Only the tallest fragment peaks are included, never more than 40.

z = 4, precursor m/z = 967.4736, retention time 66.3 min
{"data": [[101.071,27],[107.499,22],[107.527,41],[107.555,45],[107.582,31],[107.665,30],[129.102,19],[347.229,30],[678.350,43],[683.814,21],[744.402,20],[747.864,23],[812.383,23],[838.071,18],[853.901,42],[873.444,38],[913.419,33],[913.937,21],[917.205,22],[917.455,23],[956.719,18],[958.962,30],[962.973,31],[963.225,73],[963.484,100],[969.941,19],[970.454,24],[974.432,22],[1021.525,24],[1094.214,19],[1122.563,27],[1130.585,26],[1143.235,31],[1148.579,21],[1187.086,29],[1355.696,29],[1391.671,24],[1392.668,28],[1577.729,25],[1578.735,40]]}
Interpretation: MATHFEHLAEQAKESDITAGKDTPQGSIEALQAGER
Confidence in the match: 90%
Calculated monoisotopic mass: 3865.8541 Da; Precursor error: +2.9 ppm; Explained intensity: 48%; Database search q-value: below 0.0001; Residues whose order the peaks leave open: M1-A12, S15-D16, I17-T23, P24-Q25, G26-I28, A30-R36
Ion assignments: 101.071: immonium Q | 678.350: y13++ | 683.814: b12++ | 744.402: y7+ | 747.864: b13++ | 812.383: b14++ | 838.071: b23+++ | 873.444: y8+ | 913.419: b16++ | 962.973: p-H2O++++ | 963.225: p-NH3++++ | 963.484: p-NH3++++ M+1 | 1021.525: y20++ | 1122.563: y22++ | 1130.585: y11+ | 1187.086: y23++ | 1355.696: y13+

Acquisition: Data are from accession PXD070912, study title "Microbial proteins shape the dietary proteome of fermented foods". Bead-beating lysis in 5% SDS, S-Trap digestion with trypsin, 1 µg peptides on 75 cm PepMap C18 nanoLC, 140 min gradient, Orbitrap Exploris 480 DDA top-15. Recorded for this sample: material: tempeh; extract: SDS lysate, S-Trap tryptic peptides. The digestion used trypsin. Acquired on Orbitrap Exploris 480 with HCD.